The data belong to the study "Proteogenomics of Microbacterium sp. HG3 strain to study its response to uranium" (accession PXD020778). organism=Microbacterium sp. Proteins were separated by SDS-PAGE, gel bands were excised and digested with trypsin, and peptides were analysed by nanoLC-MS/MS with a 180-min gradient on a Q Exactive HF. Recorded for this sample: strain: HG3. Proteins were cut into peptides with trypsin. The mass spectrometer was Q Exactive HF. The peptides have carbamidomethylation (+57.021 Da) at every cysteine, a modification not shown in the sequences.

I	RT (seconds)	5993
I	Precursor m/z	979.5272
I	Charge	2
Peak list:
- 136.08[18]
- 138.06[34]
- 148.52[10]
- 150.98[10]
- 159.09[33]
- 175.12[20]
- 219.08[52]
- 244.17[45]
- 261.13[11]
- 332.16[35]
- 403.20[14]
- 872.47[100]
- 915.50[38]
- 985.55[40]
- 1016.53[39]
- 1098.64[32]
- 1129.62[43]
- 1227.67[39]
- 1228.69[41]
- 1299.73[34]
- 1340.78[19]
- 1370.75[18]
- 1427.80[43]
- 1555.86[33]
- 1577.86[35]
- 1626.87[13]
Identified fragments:
y1 +R 175.12
y7 872.47
y8 +L 985.55
y9 +I 1098.64
y10 +E 1227.67
y11 +L 1340.78
y12 +S 1427.80
y13 +Q 1555.86
b2 +AM[Oxidation] 219.08
b3 +L 332.16
b4 +A 403.20
internal M[Oxidation]L 261.13
Candidate peptides: {"AM[Oxidation]LAQSLEILPIECVVR": "99%"}
Modified residues: oxidation on M2
Molecular formula: C85H148N22O26S2
Explained intensity: 52%
Backbone bonds with an ion: 10 of 16
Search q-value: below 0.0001
Order not fixed by the main ion series: A1-M2, P11-V16